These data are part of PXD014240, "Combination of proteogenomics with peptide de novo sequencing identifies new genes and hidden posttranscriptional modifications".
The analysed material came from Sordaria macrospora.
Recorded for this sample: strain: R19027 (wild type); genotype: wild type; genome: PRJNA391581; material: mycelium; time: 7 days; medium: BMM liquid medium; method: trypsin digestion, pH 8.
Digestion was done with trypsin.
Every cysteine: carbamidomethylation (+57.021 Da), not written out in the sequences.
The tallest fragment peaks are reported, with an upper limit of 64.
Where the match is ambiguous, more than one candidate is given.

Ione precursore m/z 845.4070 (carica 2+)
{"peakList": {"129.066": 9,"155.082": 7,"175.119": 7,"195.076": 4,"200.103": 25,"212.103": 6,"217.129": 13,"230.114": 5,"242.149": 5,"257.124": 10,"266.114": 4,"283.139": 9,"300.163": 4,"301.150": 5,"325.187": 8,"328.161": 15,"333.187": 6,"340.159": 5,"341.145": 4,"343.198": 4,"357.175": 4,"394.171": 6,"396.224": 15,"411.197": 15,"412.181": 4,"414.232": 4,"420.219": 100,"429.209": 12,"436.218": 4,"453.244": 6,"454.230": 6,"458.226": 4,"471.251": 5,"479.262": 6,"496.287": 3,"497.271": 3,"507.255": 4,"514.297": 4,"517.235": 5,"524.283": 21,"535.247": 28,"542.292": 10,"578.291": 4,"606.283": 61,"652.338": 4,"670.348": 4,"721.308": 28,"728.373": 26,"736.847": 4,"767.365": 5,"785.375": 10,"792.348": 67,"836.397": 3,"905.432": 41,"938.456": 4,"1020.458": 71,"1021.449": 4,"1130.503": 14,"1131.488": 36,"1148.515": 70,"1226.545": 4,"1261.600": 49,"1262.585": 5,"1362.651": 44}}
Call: AGAQTLQDIADAN(+0.98)SGTR [0.99]
Mods: deamidation on N13
Calculated mass: 1688.7966 Da
Precursor error: +1.7 ppm
Bonds covered: 14 of 16
Observed mass: 1688.799 Da
Order not fixed by the main ion series: A1-G2, G15-T16
Explained peaks: 420.219 is y4, 1020.458 is y10, 1148.515 is y11, 792.348 is y8, 606.283 is y6, 1261.600 is y12, 1362.651 is y13, 905.432 is y9, 1131.488 is y11-NH3, 721.308 is y7, 535.247 is y5, 200.103 is b3, 524.283 is b6-H2O, 411.197 is b5-H2O, 328.161 is b4, 1130.503 is y11-H2O, 429.209 is b5, 257.124 is int GAQ, 542.292 is b6, 785.375 is b8, 129.066 is b2, 283.139 is int AQT-H2O, 325.187 is int QTL-H2O, 175.119 is y1, 333.187 is y3, 212.103 is int QT-H2O, 301.150 is int AQT, 242.149 is int LQ, 767.365 is b8-H2O, 517.235 is y5-H2O, 230.114 is int QT, 670.348 is b7, 357.175 is int LQD, 736.847 is y14-H2O^2, 458.226 is int TLQD, 412.181 is b5-NH3, 652.338 is b7-H2O, 343.198 is int QTL, 414.232 is int AQTL, 514.297 is a6, 836.397 is p-H2O^2